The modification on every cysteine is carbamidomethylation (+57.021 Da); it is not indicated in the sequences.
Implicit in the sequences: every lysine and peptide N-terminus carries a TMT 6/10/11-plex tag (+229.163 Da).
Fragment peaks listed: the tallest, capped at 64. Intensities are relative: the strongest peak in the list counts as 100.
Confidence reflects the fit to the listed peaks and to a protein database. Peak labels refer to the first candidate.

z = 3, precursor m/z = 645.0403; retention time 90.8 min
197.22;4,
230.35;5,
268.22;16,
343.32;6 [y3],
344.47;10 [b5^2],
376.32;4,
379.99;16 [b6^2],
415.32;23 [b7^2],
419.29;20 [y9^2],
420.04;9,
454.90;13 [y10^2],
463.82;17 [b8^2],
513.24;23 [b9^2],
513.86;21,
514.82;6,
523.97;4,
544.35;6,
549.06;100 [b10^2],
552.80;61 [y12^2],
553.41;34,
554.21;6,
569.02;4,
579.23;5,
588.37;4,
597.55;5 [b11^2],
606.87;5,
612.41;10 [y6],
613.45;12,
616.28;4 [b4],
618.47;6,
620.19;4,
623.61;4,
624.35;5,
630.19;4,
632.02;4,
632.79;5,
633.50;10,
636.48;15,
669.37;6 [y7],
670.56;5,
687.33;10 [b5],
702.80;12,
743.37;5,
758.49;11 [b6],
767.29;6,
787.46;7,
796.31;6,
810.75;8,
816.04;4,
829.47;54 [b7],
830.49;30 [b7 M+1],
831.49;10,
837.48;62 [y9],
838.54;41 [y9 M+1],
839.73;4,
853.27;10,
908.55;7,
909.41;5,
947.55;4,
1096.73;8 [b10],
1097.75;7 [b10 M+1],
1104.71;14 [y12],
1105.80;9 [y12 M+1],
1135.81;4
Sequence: VSVTAAAPVAPAGPTAAPR (prob. 99%)
Bonds covered: 11 of 18; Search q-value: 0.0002; Species: Paratrimastix pyriformis; Stretches of unproven order: V1-T4, P14-A16, A17-R19

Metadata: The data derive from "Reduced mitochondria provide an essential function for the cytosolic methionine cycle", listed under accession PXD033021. The sample derives from Paratrimastix pyriformis. Conditions of this sample: material: cells; tmt channels: differential centrifugation subcellular fractions (LOPIT). Proteolytic enzyme: trypsin. The spectra come from Orbitrap Fusion, and fragmentation was by CID. Expect fragment mass errors of up to 0.5 m/z.